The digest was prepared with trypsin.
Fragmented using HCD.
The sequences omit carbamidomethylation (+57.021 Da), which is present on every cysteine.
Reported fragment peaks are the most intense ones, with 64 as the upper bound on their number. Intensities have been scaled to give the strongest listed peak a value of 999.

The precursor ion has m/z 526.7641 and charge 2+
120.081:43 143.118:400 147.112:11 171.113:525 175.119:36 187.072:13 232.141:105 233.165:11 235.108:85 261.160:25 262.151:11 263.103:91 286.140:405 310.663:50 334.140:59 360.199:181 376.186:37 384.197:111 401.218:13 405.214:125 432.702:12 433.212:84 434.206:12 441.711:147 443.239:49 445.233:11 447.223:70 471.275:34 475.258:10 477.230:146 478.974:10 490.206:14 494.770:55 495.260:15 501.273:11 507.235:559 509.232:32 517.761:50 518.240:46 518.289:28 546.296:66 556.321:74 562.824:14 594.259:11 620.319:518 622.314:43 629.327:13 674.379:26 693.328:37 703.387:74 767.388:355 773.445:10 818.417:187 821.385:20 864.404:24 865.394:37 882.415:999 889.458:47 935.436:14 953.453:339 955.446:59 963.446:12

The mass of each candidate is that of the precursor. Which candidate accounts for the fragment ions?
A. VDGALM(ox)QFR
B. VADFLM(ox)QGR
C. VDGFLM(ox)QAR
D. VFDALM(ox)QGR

B, i.e. VADFLM(ox)QGR. Matched ions (b and y): 3 for A, 18 for B, 3 for C and 12 for D.

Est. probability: 99%
Assignments: y1 at 175.119, y2 at 232.141, y3 at 360.199, y4 at 507.235, y5 at 620.319, y5 2+ at 310.663, y6 at 767.388, y6 2+ at 384.197, y7 at 882.415, y7 2+ at 441.711, y8 at 953.453, y8 2+ at 477.230, b2 at 171.113, b3 at 286.140, b4 at 433.212, b5 at 546.296, b6 at 693.328, b7 at 821.385, y4-CH4SO at 443.239, y4-NH3 at 490.206, y5-CH4SO at 556.321, y6-CH4SO at 703.387, y7-CH4SO at 818.417, y7-H2O at 864.404, y7-NH3 at 865.394, y7-H2O 2+ at 432.702, y8-CH4SO at 889.458, y8-H2O at 935.436, y8-CH4SO 2+ at 445.233, b6-CH4SO at 629.327, a2 at 143.118, a4 at 405.214, p-H2O 2+ at 517.761, int. AD at 187.072, int. FL-CO at 233.165, int. DF-CO at 235.108, int. FL at 261.160, int. DF at 263.103, int. ADF at 334.140, int. DFL at 376.186, int. ADFL at 447.223, immonium F at 120.081